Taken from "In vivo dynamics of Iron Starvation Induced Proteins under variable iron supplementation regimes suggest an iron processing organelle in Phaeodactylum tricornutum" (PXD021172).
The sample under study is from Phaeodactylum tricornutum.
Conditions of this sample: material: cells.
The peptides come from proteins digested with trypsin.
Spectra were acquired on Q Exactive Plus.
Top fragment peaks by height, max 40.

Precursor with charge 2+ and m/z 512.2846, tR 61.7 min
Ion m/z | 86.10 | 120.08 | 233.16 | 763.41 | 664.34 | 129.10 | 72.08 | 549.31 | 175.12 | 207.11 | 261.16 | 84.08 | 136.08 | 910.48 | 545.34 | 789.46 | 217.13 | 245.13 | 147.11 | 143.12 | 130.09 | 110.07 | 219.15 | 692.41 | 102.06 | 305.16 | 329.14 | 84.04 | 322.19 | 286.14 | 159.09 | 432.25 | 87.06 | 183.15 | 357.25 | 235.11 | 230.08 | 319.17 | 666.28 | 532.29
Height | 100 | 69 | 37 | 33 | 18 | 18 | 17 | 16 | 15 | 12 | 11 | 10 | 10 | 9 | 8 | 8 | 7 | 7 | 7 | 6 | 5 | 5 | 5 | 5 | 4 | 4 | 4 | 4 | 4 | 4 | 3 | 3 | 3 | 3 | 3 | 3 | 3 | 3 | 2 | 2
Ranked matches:
1. SFPFLIGSR [very strong]
Mods: none
Calculated mass: 1022.5549 Da
Precursor mass error: -0.3 ppm
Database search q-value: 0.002
Source protein: Ribokinase (PTTT1_LOCUS53960, A0A8J9SY54)
Residues: 387-395
Peak assignments: 175.12 y1, 319.17 y3, 432.25 y4, 545.34 y5, 692.41 y6, 789.46 y7, 235.11 b2, 207.11 a2, 217.13 int. FP-CO, 233.16 int. FL-CO, 245.13 int. FP, 261.16 int. FL, 86.10 imm. L/I, 120.08 imm. F